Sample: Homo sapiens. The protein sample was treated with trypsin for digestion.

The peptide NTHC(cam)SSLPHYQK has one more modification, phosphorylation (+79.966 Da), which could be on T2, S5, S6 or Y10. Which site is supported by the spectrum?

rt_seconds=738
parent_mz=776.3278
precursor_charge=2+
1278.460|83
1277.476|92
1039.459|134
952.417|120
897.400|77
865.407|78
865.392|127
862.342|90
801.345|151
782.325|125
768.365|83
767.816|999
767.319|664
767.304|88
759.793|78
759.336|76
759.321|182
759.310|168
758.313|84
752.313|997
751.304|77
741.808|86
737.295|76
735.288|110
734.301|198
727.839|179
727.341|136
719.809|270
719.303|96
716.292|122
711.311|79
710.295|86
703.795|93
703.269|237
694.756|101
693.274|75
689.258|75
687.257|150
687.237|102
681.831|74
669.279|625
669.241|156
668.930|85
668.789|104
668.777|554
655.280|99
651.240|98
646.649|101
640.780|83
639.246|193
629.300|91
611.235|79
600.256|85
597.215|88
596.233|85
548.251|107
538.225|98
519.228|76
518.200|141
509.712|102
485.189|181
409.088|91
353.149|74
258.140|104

Y10 bears the modification, and the peptide is NTHC(cam)SSLPHY(ph)QK. Checked against y3 at 518.200, b6 at 687.257 and y5 at 752.313: Y10 fits, no fit for S6. y3 at 518.200, b6 at 687.257 and y5 at 752.313 can be explained by Y10 but not by S5. y10++ at 668.777, b6 at 687.257 and y5 at 752.313 will fit Y10 but will not fit T2.

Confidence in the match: 99%
Fragment ions: 258.140 y2-NH3, 518.200 y3, 600.256 y9++, 639.246 b10++, 668.777 y10++, 669.241 b6-H2O, 687.257 b6, 694.756 b11-NH3++, 703.269 b11++, 710.295 y11-H2O++, 719.303 y11++, 727.341 prec-H3PO4++, 727.839 prec-H3PO4++ 13C, 735.288 y5-NH3, 752.313 y5, 767.319 prec-H2O++, 767.816 prec-NH3++, 782.325 b7-H2O, 865.392 y6, 897.400 b8, 952.417 y7, 1039.459 y8, 1277.476 b10